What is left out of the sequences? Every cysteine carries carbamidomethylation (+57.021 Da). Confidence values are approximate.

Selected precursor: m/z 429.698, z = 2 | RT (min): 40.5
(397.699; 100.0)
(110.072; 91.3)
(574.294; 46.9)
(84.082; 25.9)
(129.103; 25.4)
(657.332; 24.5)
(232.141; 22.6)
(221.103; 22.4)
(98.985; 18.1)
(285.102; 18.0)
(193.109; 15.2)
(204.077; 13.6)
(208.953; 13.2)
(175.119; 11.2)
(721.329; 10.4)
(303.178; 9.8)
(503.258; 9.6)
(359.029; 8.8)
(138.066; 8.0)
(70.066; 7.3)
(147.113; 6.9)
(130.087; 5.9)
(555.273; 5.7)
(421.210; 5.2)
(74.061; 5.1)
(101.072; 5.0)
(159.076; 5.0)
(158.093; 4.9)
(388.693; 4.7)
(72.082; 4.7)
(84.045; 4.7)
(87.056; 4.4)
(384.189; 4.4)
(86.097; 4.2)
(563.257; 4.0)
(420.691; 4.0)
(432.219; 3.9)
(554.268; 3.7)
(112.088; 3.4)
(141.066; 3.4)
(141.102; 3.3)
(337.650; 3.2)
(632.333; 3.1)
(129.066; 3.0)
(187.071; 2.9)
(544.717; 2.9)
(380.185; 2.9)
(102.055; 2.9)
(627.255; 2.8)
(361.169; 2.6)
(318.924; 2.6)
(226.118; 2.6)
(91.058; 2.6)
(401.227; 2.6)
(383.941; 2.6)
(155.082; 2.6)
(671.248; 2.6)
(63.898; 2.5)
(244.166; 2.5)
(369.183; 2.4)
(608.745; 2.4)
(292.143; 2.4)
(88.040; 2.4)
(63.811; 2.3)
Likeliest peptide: HM[Oxidation]AAAEGR (confidence 99%)
Modifications: oxidation on M2 | Matched intensity: 59% | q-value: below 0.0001 | Observed mass: 857.381 Da
Assignments:
(397.699; 100.0) = precursor-CH4SO^2
(110.072; 91.3) = imm H
(574.294; 46.9) = y6
(84.082; 25.9) = ?
(129.103; 25.4) = ?
(657.332; 24.5) = y7-CH4SO
(232.141; 22.6) = y2
(221.103; 22.4) = b2-CH4SO
(98.985; 18.1) = ?
(285.102; 18.0) = b2
(193.109; 15.2) = ?
(204.077; 13.6) = ?
(208.953; 13.2) = ?
(175.119; 11.2) = y1
(721.329; 10.4) = y7
(303.178; 9.8) = ?
(503.258; 9.6) = y5
(359.029; 8.8) = ?
(138.066; 8.0) = ?
(70.066; 7.3) = ?
(147.113; 6.9) = ?
(130.087; 5.9) = ?
(555.273; 5.7) = ?
(421.210; 5.2) = ?
(74.061; 5.1) = ?
(101.072; 5.0) = ?
(159.076; 5.0) = ?
(158.093; 4.9) = y1-NH3
(388.693; 4.7) = ?
(72.082; 4.7) = ?
(84.045; 4.7) = imm E-H2O
(87.056; 4.4) = ?
(384.189; 4.4) = ?
(86.097; 4.2) = ?
(563.257; 4.0) = b6-CH4SO
(420.691; 4.0) = precursor-H2O^2
(432.219; 3.9) = y4
(554.268; 3.7) = ?
(112.088; 3.4) = imm R-NH3
(141.066; 3.4) = ?
(141.102; 3.3) = ?
(337.650; 3.2) = ?
(632.333; 3.1) = ?
(129.066; 3.0) = ?
(187.071; 2.9) = ?
(544.717; 2.9) = ?
(380.185; 2.9) = ?
(102.055; 2.9) = imm E
(627.255; 2.8) = b6
(361.169; 2.6) = y7^2
(318.924; 2.6) = ?
(226.118; 2.6) = ?
(91.058; 2.6) = ?
(401.227; 2.6) = ?
(383.941; 2.6) = ?
(155.082; 2.6) = ?
(671.248; 2.6) = ?
(63.898; 2.5) = ?
(244.166; 2.5) = ?
(369.183; 2.4) = ?
(608.745; 2.4) = ?
(292.143; 2.4) = b3-CH4SO
(88.040; 2.4) = ?
(63.811; 2.3) = ?

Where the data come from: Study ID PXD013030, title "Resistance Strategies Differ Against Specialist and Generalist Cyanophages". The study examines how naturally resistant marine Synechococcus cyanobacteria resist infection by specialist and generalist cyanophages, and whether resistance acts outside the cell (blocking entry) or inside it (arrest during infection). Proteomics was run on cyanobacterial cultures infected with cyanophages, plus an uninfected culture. The sample: organism: Synechococcus; treatment: cyanophage infection. Digestion of the proteins employed trypsin. Acquisition: HCD on Q Exactive.